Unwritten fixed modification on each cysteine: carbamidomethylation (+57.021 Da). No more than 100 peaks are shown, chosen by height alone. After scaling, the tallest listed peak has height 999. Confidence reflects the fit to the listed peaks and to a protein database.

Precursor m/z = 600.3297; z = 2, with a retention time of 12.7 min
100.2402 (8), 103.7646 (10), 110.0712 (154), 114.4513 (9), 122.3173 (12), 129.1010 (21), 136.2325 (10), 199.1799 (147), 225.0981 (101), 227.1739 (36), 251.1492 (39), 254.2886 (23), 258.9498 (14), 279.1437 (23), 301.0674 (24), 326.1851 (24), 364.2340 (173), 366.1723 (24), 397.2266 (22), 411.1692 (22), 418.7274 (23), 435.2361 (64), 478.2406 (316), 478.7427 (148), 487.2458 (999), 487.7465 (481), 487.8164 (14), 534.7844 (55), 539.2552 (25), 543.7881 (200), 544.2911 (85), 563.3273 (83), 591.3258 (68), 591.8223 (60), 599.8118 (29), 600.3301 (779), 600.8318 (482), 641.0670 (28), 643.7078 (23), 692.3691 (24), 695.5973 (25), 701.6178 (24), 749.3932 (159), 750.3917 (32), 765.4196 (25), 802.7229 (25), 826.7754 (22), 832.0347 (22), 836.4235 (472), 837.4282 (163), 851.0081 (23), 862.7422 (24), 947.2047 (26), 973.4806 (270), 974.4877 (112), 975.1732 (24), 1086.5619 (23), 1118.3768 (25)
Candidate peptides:
#1 IIHSGEKPYR (prob. 99%)
Mods: none; Molecular formula: C54H86N16O15; Calculated mass: 1198.6459 Da; Bonds covered: 7 of 9; Residues whose order the peaks leave open: P8-R10
What each peak is: 487.2458 = y8++, 600.3301 = precursor++, 600.8318 = precursor++ M+1, 487.7465 = y8++ M+1, 836.4235 = y7, 478.2406 = y8-H2O++, 973.4806 = y8, 543.7881 = y9++, 364.2340 = b3, 837.4282 = y7 M+1, 749.3932 = y6, 110.0712 = H immonium, 478.7427 = y8-H2O++ M+1, 199.1799 = a2, 974.4877 = y8 M+1, 225.0981 = internal-HS, 544.2911 = y9++ M+1, 563.3273 = y4, 591.3258 = precursor-H2O++, 435.2361 = y3, 591.8223 = precursor-H2O++ M+1, 534.7844 = y9-H2O++, 251.1492 = internal-IH, 227.1739 = b2, 750.3917 = y6 M+1, 765.4196 = b7, 692.3691 = y5, 1086.5619 = y9

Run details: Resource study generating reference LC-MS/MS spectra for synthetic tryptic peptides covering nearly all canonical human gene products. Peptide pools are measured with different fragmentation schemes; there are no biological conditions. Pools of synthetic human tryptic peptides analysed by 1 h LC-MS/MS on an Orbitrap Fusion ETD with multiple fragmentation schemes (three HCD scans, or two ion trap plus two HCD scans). Sample details: run type: standard. Fragmentation mode: HCD. Material: synthetic peptides.